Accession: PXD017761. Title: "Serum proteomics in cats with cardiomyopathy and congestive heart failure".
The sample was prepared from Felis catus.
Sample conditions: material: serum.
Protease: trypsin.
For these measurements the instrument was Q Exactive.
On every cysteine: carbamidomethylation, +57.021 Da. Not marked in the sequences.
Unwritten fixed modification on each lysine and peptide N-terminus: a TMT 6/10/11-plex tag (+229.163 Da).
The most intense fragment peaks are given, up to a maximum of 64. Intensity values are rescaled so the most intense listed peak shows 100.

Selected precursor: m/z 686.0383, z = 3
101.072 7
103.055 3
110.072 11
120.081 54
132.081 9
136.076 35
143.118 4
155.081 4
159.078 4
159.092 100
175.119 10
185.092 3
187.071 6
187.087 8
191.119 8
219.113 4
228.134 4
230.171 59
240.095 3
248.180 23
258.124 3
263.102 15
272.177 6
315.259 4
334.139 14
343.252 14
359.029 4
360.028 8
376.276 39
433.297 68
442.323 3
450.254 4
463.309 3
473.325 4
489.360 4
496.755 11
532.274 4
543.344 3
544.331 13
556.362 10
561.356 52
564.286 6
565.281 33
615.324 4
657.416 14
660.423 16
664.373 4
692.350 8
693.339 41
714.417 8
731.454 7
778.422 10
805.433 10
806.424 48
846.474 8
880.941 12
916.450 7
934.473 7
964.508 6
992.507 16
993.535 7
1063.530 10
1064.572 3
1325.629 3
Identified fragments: 101.072 -> imm Q, 120.081 -> imm F, 136.076 -> imm Y, 159.092 -> imm W, 187.071 -> int. DA, 191.119 -> int. AF-CO, 219.113 -> int. AF, 228.134 -> int. VQ, 230.171 -> intact tag, 258.124 -> int. WA, 263.102 -> int. FD, 334.139 -> int. AFD, 376.276 -> y_1, 433.297 -> y_2, 450.254 -> b_2, 543.344 -> y_3-H2O, 544.331 -> y_3-NH3, 561.356 -> y_3, 565.281 -> b_3, 660.423 -> y_4, 693.339 -> b_4, 731.454 -> y_5, 806.424 -> b_5, 964.508 -> a_6, 992.507 -> b_6, 1063.530 -> b_7, 1325.629 -> b_9
Candidate: GYN[+0.9840]QLWAFDAVQGK
Est. probability: 98%
Chemical formula: C90[13C]8H144N20[15N]2O26; Calculated monoisotopic mass: 2055.0831 Da; Bonds covered: 11 of 13; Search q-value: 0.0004; Species: Felis catus; Observed mass: 2055.093 Da